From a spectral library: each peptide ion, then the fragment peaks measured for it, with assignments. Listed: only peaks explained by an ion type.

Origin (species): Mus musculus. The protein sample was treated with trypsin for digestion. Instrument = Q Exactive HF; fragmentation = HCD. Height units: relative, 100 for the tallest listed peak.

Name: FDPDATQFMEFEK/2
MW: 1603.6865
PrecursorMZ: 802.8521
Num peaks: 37
101.071 10 Imm-Q
102.055 12 Imm-E
120.081 95 Imm-F
129.103 34 y1-H2O
130.087 21 y1-NH3
147.113 51 y1
185.092 37 internal-DP-CO
213.087 100 internal-DP
230.112 11 internal-TQ
235.107 41 a2
258.145 15 y2-H2O
263.103 32 b2
276.157 14 y2
284.124 56 internal-PDA
328.114 14 internal-DPD
377.183 7 internal-TQF
385.172 15 internal-PDAT
399.152 7 internal-DPDA
408.160 10 internal-FME
423.225 33 y3
513.230 15 internal-PDATQ
534.257 8 y4-H2O
546.221 10 b5
552.266 24 y4
660.300 10 internal-PDATQF
662.798 29 y11-H2O++
671.804 97 y11++
683.306 37 y5
830.375 61 y6
940.429 7 y7-H2O
941.413 21 y7-NH3
958.434 37 y7
1059.484 62 y8
1130.518 60 y9
1227.530 7 y10-H2O
1245.549 55 y10
1342.598 39 y11
How sure: almost certain, 99%

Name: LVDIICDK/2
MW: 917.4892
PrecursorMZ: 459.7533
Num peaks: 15
129.102 59 y1-H2O
130.086 45 y1-NH3
147.113 74 y1
185.165 100 a2
195.149 37 b2-H2O
213.160 22 b2
262.139 16 y2
328.186 15 b3
332.128 4 internal-ICD
342.204 6 internal-DII
365.148 36 y3
478.234 29 y4
591.319 15 y5
706.345 76 y6
805.412 20 y7
How sure: almost certain, 99%

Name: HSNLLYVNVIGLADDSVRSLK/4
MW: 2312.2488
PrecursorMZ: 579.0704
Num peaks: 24
110.072 40 Imm-H
129.102 32 y1-H2O
130.087 21 y1-NH3
136.076 100 Imm-Y
147.113 51 y1
364.691 13 b6++
452.225 51 b4
495.766 24 y9++
552.307 17 y10++
565.310 79 b5
580.817 93 y11++
637.360 86 y12++
686.889 14 y13++
700.378 12 a6
728.373 83 b6
743.917 23 y14++
744.417 26 y14++ M+1
804.460 32 y7
827.443 24 b7
919.482 32 y8
941.485 32 b8
990.522 51 y9
1160.623 41 y11
1273.716 13 y12
How sure: almost certain, 99%

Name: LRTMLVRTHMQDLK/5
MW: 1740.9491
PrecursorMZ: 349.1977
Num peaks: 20
101.071 25 Imm-Q
104.053 74 Imm-M
110.072 35 Imm-H
112.087 22 Imm-R-NH3
129.103 95 y1-H2O
130.086 59 y1-NH3
147.113 85 y1
253.166 53 b2-NH3
260.197 100 y2
270.193 37 b2
343.246 10 a3
371.240 26 b3
375.136 13 internal-MQD
375.222 14 y3
414.228 23 y10+++
485.275 10 y4-H2O
503.284 19 y4
554.825 17 b9++
564.303 25 y9++
620.843 16 y10++
How sure: almost certain, 99%